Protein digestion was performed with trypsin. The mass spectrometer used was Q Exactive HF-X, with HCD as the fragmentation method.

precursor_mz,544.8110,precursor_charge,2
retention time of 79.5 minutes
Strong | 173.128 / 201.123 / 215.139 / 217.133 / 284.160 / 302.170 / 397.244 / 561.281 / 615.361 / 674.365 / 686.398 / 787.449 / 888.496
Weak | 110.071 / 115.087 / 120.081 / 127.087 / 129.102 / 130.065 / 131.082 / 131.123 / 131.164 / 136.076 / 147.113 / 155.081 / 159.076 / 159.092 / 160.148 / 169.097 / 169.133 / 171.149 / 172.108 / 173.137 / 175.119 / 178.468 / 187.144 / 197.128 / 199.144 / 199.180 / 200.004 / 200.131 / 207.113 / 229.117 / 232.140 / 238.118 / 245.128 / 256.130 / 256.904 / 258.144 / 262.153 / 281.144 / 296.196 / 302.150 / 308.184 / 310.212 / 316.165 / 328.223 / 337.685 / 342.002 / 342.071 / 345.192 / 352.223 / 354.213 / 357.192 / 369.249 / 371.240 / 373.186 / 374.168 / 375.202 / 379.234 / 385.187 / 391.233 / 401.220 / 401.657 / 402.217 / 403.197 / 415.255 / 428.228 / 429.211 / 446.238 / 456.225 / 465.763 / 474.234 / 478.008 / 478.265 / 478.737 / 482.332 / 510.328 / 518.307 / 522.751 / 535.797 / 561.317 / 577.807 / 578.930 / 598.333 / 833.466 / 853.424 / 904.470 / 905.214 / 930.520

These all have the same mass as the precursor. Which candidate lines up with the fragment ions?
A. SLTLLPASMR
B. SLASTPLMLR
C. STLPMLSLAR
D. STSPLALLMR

A, SLTLLPASMR. Matched b and y ions per candidate: 10 for A, 3 for B, 3 for C and 1 for D.

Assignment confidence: secure, 98%
Fragment annotation: PA internal 169.097, a2 173.128, y1 175.119, LT-28 internal 187.144, LT-18 internal 197.128, b2 201.123, LT internal 215.139, y5^2 281.144, b3-18 284.160, b3 302.170, LTL-18 internal 310.212, LTL internal 328.223, y6^2 337.685, b4-18 397.244, b4 415.255, b5-18 510.328, y5 561.281, y6 674.365, y7 787.449, y8 888.496
Likely also present: TGPFAPFPVR, 2+, precursor 544.80. Ions: b2 159.076, b3 256.130, y3 371.240, b4 403.197, b5 474.234, y4 518.307, y5 615.361, y6 686.398, y7 833.466, y8 930.520